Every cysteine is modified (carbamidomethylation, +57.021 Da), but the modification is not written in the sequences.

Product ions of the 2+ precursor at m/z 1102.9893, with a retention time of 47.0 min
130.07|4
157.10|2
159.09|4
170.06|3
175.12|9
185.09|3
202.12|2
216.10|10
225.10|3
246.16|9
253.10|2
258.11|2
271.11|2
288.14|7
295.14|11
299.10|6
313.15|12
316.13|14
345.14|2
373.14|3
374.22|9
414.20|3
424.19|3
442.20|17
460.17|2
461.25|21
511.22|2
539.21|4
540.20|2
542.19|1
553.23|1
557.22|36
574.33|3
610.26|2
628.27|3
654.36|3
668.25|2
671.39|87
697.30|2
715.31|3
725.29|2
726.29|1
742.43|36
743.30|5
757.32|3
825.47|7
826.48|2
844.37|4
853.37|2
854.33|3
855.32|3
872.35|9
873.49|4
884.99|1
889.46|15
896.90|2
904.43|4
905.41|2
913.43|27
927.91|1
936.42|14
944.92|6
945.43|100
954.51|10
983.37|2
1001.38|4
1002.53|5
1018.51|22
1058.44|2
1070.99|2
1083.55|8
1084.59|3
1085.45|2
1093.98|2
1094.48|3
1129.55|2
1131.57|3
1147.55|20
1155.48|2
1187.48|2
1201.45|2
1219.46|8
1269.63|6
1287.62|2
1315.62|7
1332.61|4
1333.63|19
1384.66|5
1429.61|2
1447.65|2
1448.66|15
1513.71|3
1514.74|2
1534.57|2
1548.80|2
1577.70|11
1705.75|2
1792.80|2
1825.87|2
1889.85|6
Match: WEPSQEDWEEM(ox)APLSQAR [high]
Mods: oxidation on M11; Monoisotopic mass: 2203.9480 Da; Bonds covered: 16 of 17; Protein match: Kelch-like protein 33 (KLHL33, A6NCF5); Taxon: Homo sapiens
Peak labels: int PS-28 at 157.10 | imm(W) at 159.09 | y1 at 175.12 | int PS at 185.09 | y2 at 246.16 | int QE at 258.11 | a2 at 288.14 | int PSQ-18 at 295.14 | int PSQ at 313.15 | b2 at 316.13 | int SQE at 345.14 | int QED at 373.14 | y3 at 374.22 | int EPSQ at 442.20 | y4 at 461.25 | int PSQED at 557.22 | y5 at 574.33 | b5-18 at 610.26 | b5 at 628.27 | y6-17 at 654.36 | y6 at 671.39 | y7 at 742.43 | int PSQEDW at 743.30 | b6 at 757.32 | y8-64 at 825.47 | y14-18^2 at 844.37 | b7-18 at 854.33 | b7-17 at 855.32 | b7 at 872.35 | y8 at 889.46 | y15^2 at 896.90 | y16-64^2 at 913.43 | y16-18^2 at 936.42 | y16^2 at 945.43 | y9-64 at 954.51 | y9 at 1018.51 | precursor-64^2 at 1070.99 | y10-64 at 1083.55 | precursor-18^2 at 1093.98 | precursor-17^2 at 1094.48 | y10-18 at 1129.55 | y10 at 1147.55 | b9 at 1187.48 | y11-64 at 1269.63 | y11-18 at 1315.62 | y11 at 1333.63 | y12-64 at 1384.66 | y12 at 1448.66 | y13-64 at 1513.71 | y13 at 1577.70 | y14 at 1705.75 | y15 at 1792.80 | y16 at 1889.85

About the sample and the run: organism=Homo sapiens. The digesting enzyme was trypsin. Fragmentation: HCD.